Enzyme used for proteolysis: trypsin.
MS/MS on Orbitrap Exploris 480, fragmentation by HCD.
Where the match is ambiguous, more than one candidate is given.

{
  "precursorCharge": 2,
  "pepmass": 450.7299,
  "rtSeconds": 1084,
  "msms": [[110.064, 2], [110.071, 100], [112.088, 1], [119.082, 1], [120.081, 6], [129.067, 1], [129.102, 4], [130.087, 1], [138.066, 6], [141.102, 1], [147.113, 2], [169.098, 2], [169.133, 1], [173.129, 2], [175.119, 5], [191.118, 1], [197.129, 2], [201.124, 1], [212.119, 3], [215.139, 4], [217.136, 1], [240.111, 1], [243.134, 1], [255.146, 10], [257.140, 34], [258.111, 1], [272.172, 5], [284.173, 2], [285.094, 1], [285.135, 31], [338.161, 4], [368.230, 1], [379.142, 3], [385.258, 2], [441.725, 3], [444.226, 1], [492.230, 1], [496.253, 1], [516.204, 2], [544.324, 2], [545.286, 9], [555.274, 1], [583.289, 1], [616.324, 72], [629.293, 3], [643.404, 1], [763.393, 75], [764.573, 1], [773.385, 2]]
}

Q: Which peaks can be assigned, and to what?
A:
175.119	y1 +R
272.172	y2 +P
385.258	y3 +L
545.286	y4 +C[+57.0215]
616.324	y5 +A
763.393	y6 +F
285.135	b2 +HF
516.204	b4 +AC[+57.0215]
629.293	b5 +L
255.146	y2-NH3
368.230	y3-NH3
338.161	b3-H2O
257.140	a2
441.725	precursor-H2O 2+
379.142	int(FAC[+57.0215])
492.230	int(FAC[+57.0215]L)
110.071	imm. H
112.088	imm. R-NH3
120.081	imm. F

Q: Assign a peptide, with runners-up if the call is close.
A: {"HFAC[+57.0215]LPR": 0.99}

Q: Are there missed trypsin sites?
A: None were missed.

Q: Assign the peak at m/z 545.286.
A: m/z 545.286: y4, the last 4 residues (CLPR), charge 1+.

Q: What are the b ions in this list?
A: b2, b4 and b5.

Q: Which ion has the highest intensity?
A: The signal at m/z 110.071 corresponds to imm. H, namely the immonium ion of histidine.